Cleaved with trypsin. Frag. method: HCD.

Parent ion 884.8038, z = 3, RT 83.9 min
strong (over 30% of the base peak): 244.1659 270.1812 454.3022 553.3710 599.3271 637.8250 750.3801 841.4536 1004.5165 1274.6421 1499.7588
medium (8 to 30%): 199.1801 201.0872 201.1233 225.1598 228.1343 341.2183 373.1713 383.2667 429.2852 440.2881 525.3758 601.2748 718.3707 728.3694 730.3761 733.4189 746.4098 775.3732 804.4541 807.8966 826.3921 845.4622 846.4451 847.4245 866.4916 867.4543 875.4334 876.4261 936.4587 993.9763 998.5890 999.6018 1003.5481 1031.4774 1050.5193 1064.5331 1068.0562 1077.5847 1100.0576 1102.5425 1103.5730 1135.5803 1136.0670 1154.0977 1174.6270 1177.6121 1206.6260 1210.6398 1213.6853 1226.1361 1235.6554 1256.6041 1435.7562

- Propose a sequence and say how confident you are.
  GVLIAVLDTGVDPGAPGM[Oxidation]QVTTDGKPK
Confidence in the match: 99%
Not ruled out: none found

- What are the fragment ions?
  201.1233 [internal VT] | 228.1343 [internal QV] | 244.1659 [y(2)] | 270.1812 [b(3)] | 373.1713 [internal DTGV] | 383.2667 [b(4)] | 429.2852 [y(4)] | 454.3022 [b(5)] | 525.3758 [a(6)] | 553.3710 [b(6)] | 637.8250 [y(12)^2] | 746.4098 [y(7)] | 750.3801 [y(15)^2] | 807.8966 [y(16)^2] | 845.4622 [y(8)] | 936.4587 [y(19)^2] | 993.9763 [y(20)^2] | 1050.5193 [y(21)^2] | 1068.0562 [y(22)-CH4SO^2] | 1100.0576 [y(22)^2] | 1103.5730 [y(23)-CH4SO^2] | 1135.5803 [y(23)^2] | 1210.6398 [y(12)-CH4SO] | 1274.6421 [y(12)] | 1435.7562 [y(15)-CH4SO] | 1499.7588 [y(15)]

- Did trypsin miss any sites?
  No missed sites.

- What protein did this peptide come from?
  Tripeptidyl-peptidase 2 (Tpp2, Q64514), residues 37 to 63; it is shared, with other genes numbering 2.

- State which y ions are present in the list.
  y2, y4, y7, y8, y12, y15, y16, y19, y20, y21, y22 and y23.

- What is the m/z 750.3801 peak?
  m/z: 750.3801 | Ion: y(15)^2 | Description: the last 15 residues (PGAPGMQVTTDGKPK), charge 2+